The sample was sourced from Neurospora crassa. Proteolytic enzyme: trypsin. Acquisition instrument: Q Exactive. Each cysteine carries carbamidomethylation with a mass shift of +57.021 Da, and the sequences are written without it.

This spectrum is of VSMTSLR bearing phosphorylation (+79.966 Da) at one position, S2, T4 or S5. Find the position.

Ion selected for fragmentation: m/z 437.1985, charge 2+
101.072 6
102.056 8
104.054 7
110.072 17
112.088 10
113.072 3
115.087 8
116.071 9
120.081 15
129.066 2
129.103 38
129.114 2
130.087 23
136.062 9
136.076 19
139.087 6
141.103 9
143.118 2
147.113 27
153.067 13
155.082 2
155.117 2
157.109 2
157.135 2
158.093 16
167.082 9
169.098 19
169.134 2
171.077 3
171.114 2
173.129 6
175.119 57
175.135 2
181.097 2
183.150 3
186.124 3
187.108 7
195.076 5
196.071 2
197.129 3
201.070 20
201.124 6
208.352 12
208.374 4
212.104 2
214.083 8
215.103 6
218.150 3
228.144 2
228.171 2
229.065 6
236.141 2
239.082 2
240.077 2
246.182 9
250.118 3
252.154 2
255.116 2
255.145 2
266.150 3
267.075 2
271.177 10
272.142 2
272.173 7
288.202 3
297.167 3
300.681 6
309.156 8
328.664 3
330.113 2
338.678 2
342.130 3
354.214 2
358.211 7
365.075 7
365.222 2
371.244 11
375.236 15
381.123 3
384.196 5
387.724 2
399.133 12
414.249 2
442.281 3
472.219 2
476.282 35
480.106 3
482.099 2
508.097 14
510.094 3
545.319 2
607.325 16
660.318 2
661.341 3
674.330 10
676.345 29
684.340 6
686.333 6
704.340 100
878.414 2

The evidence from b2 at 267.075, y4 at 476.282 and y5 at 607.325 fits S2 and not T4. Take y3 at 375.236, y4 at 476.282 and y5 at 607.325: this evidence fits S2 and not S5. The site is S2, that is, VS[Phospho]MTSLR.

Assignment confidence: firm, 99%
Fragment assignments: imm. M 104.054; imm. R-NH3 112.088; imm. R 129.114; y1-H2O 157.109; y1-NH3 158.093; b2-H3PO4 169.098; y1 175.119; a2 239.082; b2 267.075; y2-NH3 271.177; y2 288.202; y6-H3PO4++ 338.678; y3-NH3 358.211; y3 375.236; y4 476.282; y5 607.325; y6-H3PO4 676.345